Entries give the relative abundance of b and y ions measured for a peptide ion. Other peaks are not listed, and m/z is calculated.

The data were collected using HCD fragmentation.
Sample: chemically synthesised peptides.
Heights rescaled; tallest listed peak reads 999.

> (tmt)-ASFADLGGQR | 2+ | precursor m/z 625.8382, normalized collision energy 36
175.119 250 y1
301.207 190 b1
303.178 20 y2
360.199 20 y3
388.239 150 b2
417.220 60 y4
530.305 999 y5
535.308 140 b3
606.345 120 b4
645.331 40 y6
716.369 50 y7
721.372 839 b5
834.456 90 b6
863.437 50 y8
891.477 90 b7
948.499 70 b8
950.469 130 y9
1076.557 60 b9

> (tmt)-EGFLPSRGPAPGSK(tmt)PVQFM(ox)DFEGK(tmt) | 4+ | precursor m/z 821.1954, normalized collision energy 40
359.213 320 b1
376.276 290 y1
416.234 230 b2
433.297 859 y2
508.790 210 b7^2+
537.301 40 b8^2+
562.340 390 y3
563.303 939 b3
614.021 120 b14^3+
621.346 80 b10^2+
676.387 999 b4
679.395 180 b16^3+
698.383 40 b12^2+
709.408 689 y4
722.081 250 b17^3+
741.899 120 b13^2+
771.104 80 b18^3+
773.440 40 b5
824.435 350 y5
837.114 200 y19^3+
860.472 150 b6
907.481 360 b21^3+
920.528 110 b14^2+
1018.588 50 b16^2+
1056.564 370 y15^2+
1073.594 50 b8
1082.618 60 b17^2+
1241.684 90 b10
1255.167 40 y19^2+
1453.749 130 b23^2+
1482.790 70 b13

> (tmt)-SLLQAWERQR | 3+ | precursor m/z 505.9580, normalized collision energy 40
175.119 410 y1
230.143 140 y3^2+
294.664 30 y4^2+
303.178 160 y2
317.202 350 b1
387.704 30 y5^2+
423.222 40 y6^2+
430.286 999 b2
459.279 50 y3
487.252 50 y7^2+
543.370 679 b3
543.794 80 y8^2+
588.321 40 y4
600.336 60 y9^2+
607.348 40 b8^2+
671.429 330 b4
742.466 160 b5
774.401 50 y5
845.438 50 y6
928.545 20 b6
973.496 30 y7
1057.588 40 b7
1086.580 10 y8

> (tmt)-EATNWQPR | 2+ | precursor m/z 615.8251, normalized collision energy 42
175.119 330 y1
272.172 490 y2
359.213 380 b1
400.230 90 y3
430.250 250 b2
531.298 300 b3
586.310 100 y4
645.341 999 b4
700.353 60 y5
801.400 80 y6
831.420 210 b5
872.437 280 y7
959.478 90 b6

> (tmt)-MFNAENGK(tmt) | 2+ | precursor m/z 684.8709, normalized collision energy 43
361.211 999 b1
376.276 230 y1
433.297 400 y2
508.279 390 b2
547.340 420 y3
622.322 619 b3
676.383 280 y4
693.359 250 b4
747.420 210 y5
822.402 220 b5
861.463 180 y6
936.445 110 b6
993.466 50 b7
1008.531 190 y7

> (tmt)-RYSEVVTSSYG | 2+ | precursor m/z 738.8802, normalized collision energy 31
239.103 493 y2
326.135 144 y3
386.271 48 b1
413.167 60 y4
432.742 169 b5^2+
482.277 397 b6^2+
514.214 48 y5
532.801 421 b7^2+
549.335 12 b2
576.317 602 b8^2+
619.833 999 b9^2+
636.367 24 b3
701.364 325 b10^2+
712.351 24 y7
765.409 108 b4
864.478 217 b5
963.546 301 b6
1064.594 156 b7
1151.626 120 b8
1238.658 241 b9

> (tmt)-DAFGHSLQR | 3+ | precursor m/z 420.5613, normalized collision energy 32
175.119 210 y1
303.178 90 y2
320.680 200 y5^2+
345.197 210 b1
349.191 40 y6^2+
379.195 120 b5^2+
416.234 440 b2
422.711 120 b6^2+
458.243 20 y8^2+
479.253 20 b7^2+
503.294 999 y4
543.282 20 b8^2+
563.303 320 b3
620.324 939 b4
640.353 90 y5
697.374 100 y6
844.442 20 y7

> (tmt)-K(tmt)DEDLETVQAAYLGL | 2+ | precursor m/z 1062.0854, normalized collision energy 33
189.123 20 y2
302.207 30 y3
465.271 20 y4
587.428 20 b1
645.353 280 b7^2+
694.887 340 b8^2+
702.455 50 b2
758.917 909 b9^2+
794.435 999 b10^2+
829.954 839 b11^2+
831.498 10 b3
911.485 140 b12^2+
946.525 70 b4
968.027 20 b13^2+
996.538 10 b14^2+
1059.609 20 b5
1188.651 50 b6
1289.699 50 b7
1388.767 60 b8
1516.826 30 b9
1587.863 20 b10
1658.900 20 b11

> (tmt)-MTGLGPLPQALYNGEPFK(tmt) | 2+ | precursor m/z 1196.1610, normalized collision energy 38
361.211 190 b1
376.276 370 y1
462.258 160 b2
519.280 320 b3
523.344 60 y2
620.397 999 y3
632.364 330 b4
689.385 420 b5
746.904 30 y11^2+
749.440 60 y4
786.438 100 b6
806.461 160 y5
899.522 360 b7
920.504 140 y6
1083.567 130 y7
1124.634 70 b9
1195.671 70 b10
1196.651 200 y8
1267.688 50 y9
1308.755 40 b11
1471.818 10 b12
1492.800 70 y11
1585.861 20 b13
1702.937 20 y13

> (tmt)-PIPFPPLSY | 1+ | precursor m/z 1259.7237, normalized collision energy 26
440.307 749 b2
479.250 10 y4
537.360 30 b3
576.303 689 y5
684.428 999 b4
723.371 20 y6
781.481 60 b5
820.424 390 y7
991.618 160 b7
1078.650 220 b8

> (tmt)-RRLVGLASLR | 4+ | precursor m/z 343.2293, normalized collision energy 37
175.119 929 y1
181.462 160 b2^3+
193.639 30 b1^2+
219.157 100 b3^3+
252.180 70 b4^3+
271.187 320 b5^3+
271.690 200 b2^2+
288.203 370 y2
328.232 70 b3^2+
375.235 999 y3
377.766 400 b4^2+
386.271 80 b1
399.266 20 b9^3+
406.277 549 b5^2+
446.272 639 y4
462.819 140 b6^2+
492.819 30 y9^2+
498.337 20 b7^2+
559.356 50 y5
598.395 20 b9^2+
616.378 90 y6
811.546 60 b5

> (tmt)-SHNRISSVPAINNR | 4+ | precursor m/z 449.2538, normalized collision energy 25
175.119 50 y1
258.648 20 y4^2+
289.162 30 y2
308.845 20 b6^3+
337.856 30 b7^3+
342.693 509 y6^2+
362.706 10 b4^2+
370.879 10 b8^3+
403.205 340 y3
454.261 20 b2
462.764 20 b6^2+
506.280 599 b7^2+
516.289 330 y4
555.815 999 b8^2+
587.326 300 y5
604.341 70 b9^2+
639.859 460 b10^2+
684.379 200 y6
696.401 10 b11^2+